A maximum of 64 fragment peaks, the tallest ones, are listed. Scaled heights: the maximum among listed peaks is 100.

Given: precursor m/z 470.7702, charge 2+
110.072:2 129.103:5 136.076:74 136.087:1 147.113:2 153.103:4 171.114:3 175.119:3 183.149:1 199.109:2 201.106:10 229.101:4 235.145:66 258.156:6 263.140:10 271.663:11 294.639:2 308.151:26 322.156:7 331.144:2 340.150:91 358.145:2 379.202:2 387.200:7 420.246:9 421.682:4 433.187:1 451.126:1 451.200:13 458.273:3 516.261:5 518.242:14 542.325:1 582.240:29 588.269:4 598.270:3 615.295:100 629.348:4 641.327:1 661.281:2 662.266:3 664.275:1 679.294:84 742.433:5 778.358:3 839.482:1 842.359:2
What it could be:
* TPLIHMTK	high
PTMs: none
Formula: C42H73N11O11S
Calculated monoisotopic mass: 939.5212 Da
Precursor mass error: +5.0 ppm
Matched intensity: 6%
Source protein: 7-cyano-7-deazaguanine synthase (queC, A0A8S0XY03)
Position in protein: 166-173
Stretches of unproven order: M6-T7
Peak assignments: 110.072 [Imm-H], 129.103 [y1-H2O], 147.113 [y1], 171.114 [a2], 199.109 [b2], 379.202 [y3], 420.246 [y7 2+], 516.261 [y4], 629.348 [y5], 742.433 [y6], 839.482 [y7]
Another precursor seems to contribute: VYPMEM[Oxidation]R, charge 2, m/z 471.22; its peaks: 175.119 [y1], 263.140 [b2], 322.156 [y2], 451.200 [y3], 582.240 [y4], 679.294 [y5], 842.359 [y6]

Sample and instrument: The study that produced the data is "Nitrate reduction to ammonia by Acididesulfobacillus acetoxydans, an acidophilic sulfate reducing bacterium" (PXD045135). The material is from Acididesulfobacillus acetoxydans. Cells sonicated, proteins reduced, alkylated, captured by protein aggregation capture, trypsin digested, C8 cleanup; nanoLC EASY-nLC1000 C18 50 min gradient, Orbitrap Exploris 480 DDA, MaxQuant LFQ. Conditions of this sample: strain: DSM 29876; material: cells; medium: anoxic basal medium with glycerol and yeast extract; time: mid-exponential phase; treatment: sulfate as electron acceptor (20 mM sulfate). The peptides come from proteins digested with trypsin. The fragmentation method was HCD, and the measurements were made on Orbitrap Exploris 480.